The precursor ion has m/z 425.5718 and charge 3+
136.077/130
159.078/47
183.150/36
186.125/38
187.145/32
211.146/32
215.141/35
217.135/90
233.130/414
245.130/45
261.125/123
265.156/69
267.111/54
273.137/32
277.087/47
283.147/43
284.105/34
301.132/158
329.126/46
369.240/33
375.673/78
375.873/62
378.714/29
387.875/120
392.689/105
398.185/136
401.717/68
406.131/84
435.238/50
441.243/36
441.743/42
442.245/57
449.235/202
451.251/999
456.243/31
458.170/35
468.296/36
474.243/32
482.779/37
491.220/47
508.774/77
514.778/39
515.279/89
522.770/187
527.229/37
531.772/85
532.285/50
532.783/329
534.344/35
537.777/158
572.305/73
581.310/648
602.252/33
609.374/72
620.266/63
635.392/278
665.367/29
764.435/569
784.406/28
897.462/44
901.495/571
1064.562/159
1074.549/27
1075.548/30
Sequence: LPYHETRIFV
Posterior probability: 0.99
Elemental formula: C61H91N15O15
Monoisotopic mass: 1273.6819 Da
Matched intensity: 70%
Bonds covered: 8 of 9
Organism: Homo sapiens
Assigned peaks:
136.077/130 = immonium Y
159.078/47 = ?
183.150/36 = a2+
186.125/38 = ?
187.145/32 = ?
211.146/32 = b2+
215.141/35 = ?
217.135/90 = ?
233.130/414 = int(PY-CO)
245.130/45 = ?
261.125/123 = int(PY)
265.156/69 = y2+
267.111/54 = int(HE)
273.137/32 = int(YH-CO)
277.087/47 = ?
283.147/43 = ?
284.105/34 = ?
301.132/158 = int(YH)
329.126/46 = ?
369.240/33 = ?
375.673/78 = ?
375.873/62 = ?
378.714/29 = ?
387.875/120 = y9+++
392.689/105 = ?
398.185/136 = int(PYH)
401.717/68 = ?
406.131/84 = ?
435.238/50 = ?
441.243/36 = ?
441.743/42 = ?
442.245/57 = y7-H2O++
449.235/202 = b7++
451.251/999 = y7++
456.243/31 = ?
458.170/35 = ?
468.296/36 = ?
474.243/32 = ?
482.779/37 = ?
491.220/47 = ?
508.774/77 = ?
514.778/39 = ?
515.279/89 = ?
522.770/187 = ?
527.229/37 = int(PYHE)
531.772/85 = ?
532.285/50 = ?
532.783/329 = y8++
534.344/35 = y4+
537.777/158 = ?
572.305/73 = y9-H2O++
581.310/648 = y9++
602.252/33 = ?
609.374/72 = ?
620.266/63 = ?
635.392/278 = y5+
665.367/29 = ?
764.435/569 = y6+
784.406/28 = ?
897.462/44 = b7+
901.495/571 = y7+
1064.562/159 = y8+
1074.549/27 = ?
1075.548/30 = ?

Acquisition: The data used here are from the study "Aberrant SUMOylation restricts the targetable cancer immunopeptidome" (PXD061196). Origin (species): Homo sapiens. The sample: strain: Karpas-1106P; material: cells (cell line); health: primary mediastinal large B-cell lymphoma; extract: HLA class-I bound peptides (W6/32 immunopurification). The experiment did not involve protease digestion of the sample. Tandem mass spectra were obtained on Q Exactive by means of HCD fragmentation.